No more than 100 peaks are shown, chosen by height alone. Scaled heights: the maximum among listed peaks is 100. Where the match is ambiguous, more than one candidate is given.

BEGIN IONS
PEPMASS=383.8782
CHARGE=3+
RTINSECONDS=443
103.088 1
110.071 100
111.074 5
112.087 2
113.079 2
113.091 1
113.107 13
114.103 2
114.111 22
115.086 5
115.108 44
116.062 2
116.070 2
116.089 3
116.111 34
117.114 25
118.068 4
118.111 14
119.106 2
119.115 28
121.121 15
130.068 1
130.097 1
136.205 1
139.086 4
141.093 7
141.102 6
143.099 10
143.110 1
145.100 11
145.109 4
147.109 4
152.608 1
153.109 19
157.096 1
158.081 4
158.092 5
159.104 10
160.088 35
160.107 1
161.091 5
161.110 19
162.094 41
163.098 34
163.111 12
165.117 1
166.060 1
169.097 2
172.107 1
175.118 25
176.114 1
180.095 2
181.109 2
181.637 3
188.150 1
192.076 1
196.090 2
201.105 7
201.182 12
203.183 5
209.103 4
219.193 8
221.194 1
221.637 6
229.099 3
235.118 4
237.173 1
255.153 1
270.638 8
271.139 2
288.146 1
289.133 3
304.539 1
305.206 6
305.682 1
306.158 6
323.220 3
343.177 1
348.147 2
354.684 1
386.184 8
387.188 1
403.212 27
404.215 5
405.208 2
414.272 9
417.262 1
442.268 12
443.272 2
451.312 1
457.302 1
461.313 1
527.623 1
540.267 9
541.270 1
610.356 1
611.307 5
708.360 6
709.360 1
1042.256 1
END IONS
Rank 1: (itraq8)-HPAHPMR
Match confidence: 99%
Mods: an iTRAQ 8-plex tag on the N-terminus
Molecular formula: C43[13C]7H80N17[15N]O11S
Theoretical neutral mass: 1148.6180 Da
Mass error: -4.5 ppm
Taxon: Homo sapiens
Neutral mass: 1148.613 Da
Order taken from the database: none
Assignments:
110.071 → imm H
115.108 → reporter ion
116.111 → reporter ion
119.115 → reporter ion
403.212 → y3
117.114 → reporter ion
175.118 → y1
114.111 → reporter ion
121.121 → reporter ion
118.111 → reporter ion
113.107 → reporter ion
442.268 → b1
414.272 → a1
540.267 → y4
270.638 → y4++
386.184 → y3-NH3
201.105 → internal PM-CO
141.102 → internal PA-CO
221.637 → b1++
708.360 → y6
306.158 → y2
404.215 → y3 iso1
158.092 → y1-NH3
611.307 → y5
111.074 → imm H iso1
209.103 → internal AH
235.118 → internal HP
289.133 → y2-NH3
229.099 → internal PM
169.097 → internal PA
112.087 → imm R-NH3
443.272 → b1 iso1
119.106 → reporter ion
181.109 → internal AH-CO
114.103 → reporter ion
271.139 → y4++ iso1
354.684 → y6++
305.682 → b3++
610.356 → b3
387.188 → y3-NH3 iso1
709.360 → y6 iso1
541.270 → y4 iso1
288.146 → y2-H2O

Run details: The sample comes from Homo sapiens. Sample conditions: material: uterosacral ligament connective tissue. The digestion used trypsin. Instrument used: Q Exactive.